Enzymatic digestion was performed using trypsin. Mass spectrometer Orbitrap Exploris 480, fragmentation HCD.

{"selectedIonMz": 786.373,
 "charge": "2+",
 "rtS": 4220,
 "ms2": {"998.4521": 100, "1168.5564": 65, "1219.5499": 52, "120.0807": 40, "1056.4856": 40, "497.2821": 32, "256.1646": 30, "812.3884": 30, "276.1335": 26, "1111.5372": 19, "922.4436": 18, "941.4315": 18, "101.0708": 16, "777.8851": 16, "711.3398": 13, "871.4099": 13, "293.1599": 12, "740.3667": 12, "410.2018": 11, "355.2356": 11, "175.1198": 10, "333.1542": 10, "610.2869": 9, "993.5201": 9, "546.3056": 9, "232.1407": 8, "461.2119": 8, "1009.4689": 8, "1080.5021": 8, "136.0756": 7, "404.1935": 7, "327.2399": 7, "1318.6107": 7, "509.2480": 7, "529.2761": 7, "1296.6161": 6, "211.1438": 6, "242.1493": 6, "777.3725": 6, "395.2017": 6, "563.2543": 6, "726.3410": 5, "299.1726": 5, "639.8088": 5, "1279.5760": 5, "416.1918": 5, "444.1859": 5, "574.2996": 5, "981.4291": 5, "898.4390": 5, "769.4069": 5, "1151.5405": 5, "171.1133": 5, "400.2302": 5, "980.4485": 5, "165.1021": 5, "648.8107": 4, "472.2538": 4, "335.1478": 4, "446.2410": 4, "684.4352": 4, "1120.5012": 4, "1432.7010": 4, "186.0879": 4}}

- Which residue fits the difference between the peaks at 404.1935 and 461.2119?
  Delta = 57.0184; match: glycine (G) (residue mass 57.0215).

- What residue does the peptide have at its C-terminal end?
  Arginine (R).

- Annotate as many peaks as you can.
  101.0708 -> a2 | 120.0807 -> imm F | 136.0756 -> imm Y | 171.1133 -> GL internal | 175.1198 -> y1 | 186.0879 -> QG internal | 232.1407 -> y2 | 276.1335 -> b3 | 299.1726 -> QGL internal | 333.1542 -> GFQ internal | 395.2017 -> y3 | 404.1935 -> b4 | 444.1859 -> b5-NH3 | 446.2410 -> FQGL internal | 461.2119 -> b5 | 509.2480 -> y4 | 546.3056 -> a6 | 574.2996 -> b6 | 610.2869 -> y5 | 639.8088 -> y12-H2O^2 | 648.8107 -> y12^2 | 711.3398 -> y6 | 777.3725 -> parent-H2O^2 | 812.3884 -> y7 | 941.4315 -> y8 | 980.4485 -> y9-H2O | 981.4291 -> y9-NH3 | 998.4521 -> y9 | 1111.5372 -> y10 | 1151.5405 -> y11-NH3 | 1168.5564 -> y11 | 1296.6161 -> y12

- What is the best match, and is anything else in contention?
  AGFQGLGETTTNYGR
Assignment confidence: very high, 99%

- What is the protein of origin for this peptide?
  Acetyltransferase (RL0050, Q1MNB4, Rhizobium johnstonii), residues 142 to 156 (shared; other genes: 7).

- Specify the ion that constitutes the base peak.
  m/z 998.4521 is assigned as y9, that is, the last 9 residues (GETTTNYGR), charge 1+.

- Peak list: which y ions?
  y1, y2, y3, y4, y5, y6, y7, y8, y9, y10, y11 and y12.

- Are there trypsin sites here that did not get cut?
  Missed sites: 0.